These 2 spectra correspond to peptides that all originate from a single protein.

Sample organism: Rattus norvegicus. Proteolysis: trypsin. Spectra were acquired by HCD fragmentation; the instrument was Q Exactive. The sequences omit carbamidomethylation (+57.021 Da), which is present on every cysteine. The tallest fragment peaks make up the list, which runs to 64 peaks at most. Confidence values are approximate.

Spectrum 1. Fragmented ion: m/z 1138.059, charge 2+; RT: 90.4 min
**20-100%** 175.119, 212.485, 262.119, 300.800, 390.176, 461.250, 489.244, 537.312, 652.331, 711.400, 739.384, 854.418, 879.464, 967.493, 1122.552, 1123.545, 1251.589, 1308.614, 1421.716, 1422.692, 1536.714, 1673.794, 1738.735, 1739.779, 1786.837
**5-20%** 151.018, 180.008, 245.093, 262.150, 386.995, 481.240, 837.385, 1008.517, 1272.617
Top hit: FNQVLHDIGENEGGIDKFSR
Certainty: 0.99
Labelled peaks: 175.119 is y1 | 245.093 is b2-NH3 | 262.119 is b2 | 262.150 is y2 | 390.176 is b3 | 461.250 is a4 | 489.244 is b4 | 537.312 is y4 | 652.331 is y5 | 739.384 is b6 | 837.385 is y15++ | 854.418 is b7 | 879.464 is y8 | 967.493 is b8 | 1008.517 is y9 | 1122.552 is y10 | 1123.545 is y10 isotope | 1251.589 is y11 | 1308.614 is y12 | 1421.716 is y13 | 1536.714 is y14 | 1673.794 is y15 | 1786.837 is y16

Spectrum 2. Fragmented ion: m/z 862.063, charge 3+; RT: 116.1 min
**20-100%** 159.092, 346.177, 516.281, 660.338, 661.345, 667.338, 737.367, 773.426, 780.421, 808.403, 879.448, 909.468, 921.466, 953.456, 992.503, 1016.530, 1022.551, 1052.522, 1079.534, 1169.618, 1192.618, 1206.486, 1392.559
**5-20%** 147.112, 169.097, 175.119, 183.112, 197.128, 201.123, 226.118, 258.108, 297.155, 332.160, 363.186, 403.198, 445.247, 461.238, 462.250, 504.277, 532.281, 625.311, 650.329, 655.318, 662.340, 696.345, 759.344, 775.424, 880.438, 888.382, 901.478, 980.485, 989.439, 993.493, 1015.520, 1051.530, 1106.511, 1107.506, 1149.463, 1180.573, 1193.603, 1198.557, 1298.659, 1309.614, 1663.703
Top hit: DMNRLEETCGWLSAPQAYVSEK
Certainty: 0.99
Labelled peaks: 147.112 is y1 | 159.092 is immonium W | 297.155 is int(APQ) | 363.186 is y3 | 461.238 is y8++ | 462.250 is y4 | 625.311 is y5 | 759.344 is b6 | 888.382 is b7 | 921.466 is y8 | 989.439 is b8 | 992.503 is y9 | 1079.534 is y10 | 1149.463 is b9 | 1192.618 is y11 | 1206.486 is b10 | 1392.559 is b11 | 1663.703 is b14

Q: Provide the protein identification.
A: 1,4-alpha-glucan branching enzyme (Gbe1, A0A0G2JTB2).

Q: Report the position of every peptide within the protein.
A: FNQVLHDIGENEGGIDKFSR (52-71), DMNRLEETCGWLSAPQAYVSEK (611-632).

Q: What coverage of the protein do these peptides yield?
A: Covered residues: 42/727 (6%).